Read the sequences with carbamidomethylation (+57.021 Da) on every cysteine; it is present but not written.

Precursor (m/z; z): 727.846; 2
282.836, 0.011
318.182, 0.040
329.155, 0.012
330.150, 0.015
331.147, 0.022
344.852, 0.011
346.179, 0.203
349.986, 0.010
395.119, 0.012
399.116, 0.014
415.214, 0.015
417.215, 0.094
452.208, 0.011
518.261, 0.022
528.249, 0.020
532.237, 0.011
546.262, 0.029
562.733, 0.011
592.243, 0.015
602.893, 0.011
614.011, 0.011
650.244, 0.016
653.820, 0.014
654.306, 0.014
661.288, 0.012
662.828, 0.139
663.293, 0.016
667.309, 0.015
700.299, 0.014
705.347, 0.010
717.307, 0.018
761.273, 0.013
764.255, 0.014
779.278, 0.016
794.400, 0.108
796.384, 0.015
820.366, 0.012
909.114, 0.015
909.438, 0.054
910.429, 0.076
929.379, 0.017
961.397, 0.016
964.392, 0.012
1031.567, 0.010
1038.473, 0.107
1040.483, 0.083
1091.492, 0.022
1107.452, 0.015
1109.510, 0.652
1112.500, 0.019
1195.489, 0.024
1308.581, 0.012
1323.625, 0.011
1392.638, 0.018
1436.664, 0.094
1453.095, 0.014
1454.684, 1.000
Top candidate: MK(hib)AEDGENYAIK (prob. 0.90)
Modified residues: hydroxyisobutyrylation on K2
Matched intensity: 75%
Protein: Tubulin-specific chaperone A (Tbca, P48428)
Protein positions: 40-51
Species: Mus musculus
Precursor neutral mass: 1453.677 Da
Assignments: a_2 at 318.182; b_2-NH3 at 329.155; b_2 at 346.179; b_3 at 417.215; a_4 at 518.261; b_4-H2O at 528.249; b_4 at 546.262; b_9^2 at 562.733; y_11-NH3^2 at 653.820; b_5 at 661.288; b_6-H2O at 700.299; y_7 at 794.400; y_8 at 909.438; b_8 at 961.397; y_9 at 1038.473; y_10-H2O at 1091.492; b_9-NH3 at 1107.452; y_10 at 1109.510; b_10 at 1195.489; b_11 at 1308.581; y_11 at 1323.625; precursor at 1454.684

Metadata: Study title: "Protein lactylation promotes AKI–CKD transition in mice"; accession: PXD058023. The material is from Mus musculus. Recorded for this sample: material: kidney. Digestion was done with trypsin. Data were collected on timsTOF Pro. Charge deconvolution was applied to those fragments whose charge was readable.